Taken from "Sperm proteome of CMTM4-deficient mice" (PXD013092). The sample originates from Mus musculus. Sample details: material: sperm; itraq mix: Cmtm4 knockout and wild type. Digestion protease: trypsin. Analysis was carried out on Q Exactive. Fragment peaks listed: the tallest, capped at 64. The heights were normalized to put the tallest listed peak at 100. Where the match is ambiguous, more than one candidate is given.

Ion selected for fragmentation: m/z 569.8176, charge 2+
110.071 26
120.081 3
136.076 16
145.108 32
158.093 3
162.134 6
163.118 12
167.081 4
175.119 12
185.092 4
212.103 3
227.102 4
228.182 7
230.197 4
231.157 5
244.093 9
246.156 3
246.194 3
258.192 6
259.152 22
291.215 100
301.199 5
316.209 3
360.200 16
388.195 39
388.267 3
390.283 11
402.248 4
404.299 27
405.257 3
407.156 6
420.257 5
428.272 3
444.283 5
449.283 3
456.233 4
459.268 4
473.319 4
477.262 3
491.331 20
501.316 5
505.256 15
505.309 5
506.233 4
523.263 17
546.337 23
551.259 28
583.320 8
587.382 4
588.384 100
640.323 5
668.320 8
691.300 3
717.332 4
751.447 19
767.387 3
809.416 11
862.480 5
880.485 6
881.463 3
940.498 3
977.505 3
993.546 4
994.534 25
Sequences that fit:
  [iTRAQ4plex]-NEYPSIK[iTRAQ4plex] 99%
Mods: an iTRAQ 4-plex tag on the N-terminus and an iTRAQ 4-plex tag on K7; Formula: C46[13C]6H83N11[15N]2O15; Error: -5.9 ppm; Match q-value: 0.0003; Species: Mus musculus
Annotated peaks:
110.071 26 ?
120.081 3 ?
136.076 16 Y immonium
145.108 32 cleaved tag
158.093 3 ?
162.134 6 ?
163.118 12 ?
167.081 4 int(PS-H2O)
175.119 12 ?
185.092 4 int(PS)
212.103 3 ?
227.102 4 ?
228.182 7 ?
230.197 4 ?
231.157 5 a1
244.093 9 ?
246.156 3 ?
246.194 3 ?
258.192 6 ?
259.152 22 b1
291.215 100 y1
301.199 5 ?
316.209 3 ?
360.200 16 a2
388.195 39 b2
388.267 3 ?
390.283 11 ?
402.248 4 ?
404.299 27 y2
405.257 3 ?
407.156 6 ?
420.257 5 ?
428.272 3 ?
444.283 5 ?
449.283 3 ?
456.233 4 ?
459.268 4 ?
473.319 4 y3-H2O
477.262 3 ?
491.331 20 y3
501.316 5 ?
505.256 15 ?
505.309 5 ?
506.233 4 ?
523.263 17 a3
546.337 23 ?
551.259 28 b3
583.320 8 ?
587.382 4 ?
588.384 100 y4
640.323 5 ?
668.320 8 ?
691.300 3 ?
717.332 4 b5-H2O
751.447 19 y5
767.387 3 ?
809.416 11 ?
862.480 5 y6-H2O
880.485 6 y6
881.463 3 ?
940.498 3 ?
977.505 3 ?
993.546 4 ?
994.534 25 ?